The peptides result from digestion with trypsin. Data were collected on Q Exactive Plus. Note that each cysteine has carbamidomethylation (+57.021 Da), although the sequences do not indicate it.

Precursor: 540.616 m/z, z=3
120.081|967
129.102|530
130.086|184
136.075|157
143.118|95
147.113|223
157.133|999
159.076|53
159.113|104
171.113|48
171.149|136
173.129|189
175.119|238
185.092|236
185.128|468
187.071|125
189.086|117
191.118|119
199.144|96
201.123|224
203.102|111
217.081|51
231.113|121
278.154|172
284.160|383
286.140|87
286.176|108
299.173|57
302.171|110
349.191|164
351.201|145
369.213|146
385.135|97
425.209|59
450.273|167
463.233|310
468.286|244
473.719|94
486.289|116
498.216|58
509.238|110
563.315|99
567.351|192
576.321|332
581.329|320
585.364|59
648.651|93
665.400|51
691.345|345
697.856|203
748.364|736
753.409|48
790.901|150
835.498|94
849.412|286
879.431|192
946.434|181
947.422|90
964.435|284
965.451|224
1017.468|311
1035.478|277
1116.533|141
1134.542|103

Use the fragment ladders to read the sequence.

The uncharged mass of the precursor at m/z 540.616 (3+) is 1618.826 Da.

y ladder (C-terminus first), start = water + proton (19.018):
y1 147.113: +128.095 = K
y2 278.154: +131.041 = M
y3 349.191: +71.037 = A
y4 463.233: +114.042 = N
y5 576.321: +113.088 = L/I
y6 691.345: +115.024 = D
y7 748.364: +57.019 = G
y8 849.412: +101.048 = T
y9 964.435: +115.023 = D
y10 1035.478: +71.043 = A
y11 1134.542: +99.064 = V
Step from the last y ion to MH+: 485.29 = a stretch of undetermined residues

b ladder as read from the N-terminus, with a proton (1.007) as the base:
b2 185.128: +184.121 = a gap that could be A + L/I
b3 286.176: +101.048 = T
b5 486.289: +200.113 = a gap that could be L/I + S, or T + V
b6 585.364: +99.075 = V

These singly charged ions give only part of the sequence: [gap 184.121]T[gap 200.113]VADTGDLNAMK. I and L are not distinguished.

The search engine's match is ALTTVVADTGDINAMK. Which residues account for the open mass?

184.121: AL, 184.121 by calculation
200.113: TV, 200.116 by calculation
Its calculated mass is 1618.824 Da, and the precursor gives 1618.826.

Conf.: 99%
Peak annotations: 147.113 is y(1), 278.154 is y(2), 349.191 is y(3), 463.233 is y(4), 576.321 is y(5), 691.345 is y(6), 748.364 is y(7), 849.412 is y(8), 425.209 is y(8)++, 964.435 is y(9), 1035.478 is y(10), 1134.542 is y(11), 185.128 is b(2), 286.176 is b(3), 486.289 is b(5), 585.364 is b(6), 129.102 is y(1)-H2O, 130.086 is y(1)-NH3, 946.434 is y(9)-H2O, 947.422 is y(9)-NH3, 473.719 is y(9)-H2O++, 1017.468 is y(10)-H2O, 509.238 is y(10)-H2O++, 1116.533 is y(11)-H2O, 369.213 is b(4)-H2O, 468.286 is b(5)-H2O, 567.351 is b(6)-H2O, 753.409 is b(8)-H2O, 157.133 is a(2), 143.118 is int(VA-CO), 159.076 is int(TG), 171.113 is int(VA), 171.149 is int(VV-CO), 173.129 is int(TV-CO), 185.092 is int(TT-H2O), 187.071 is int(AD), 189.086 is int(DT-CO), 199.144 is int(VV), 201.123 is int(TV), 203.102 is int(TT), 217.081 is int(DT), 284.160 is int(TTV-H2O), 286.140 is int(VAD), 299.173 is int(INA), 302.171 is int(TTV)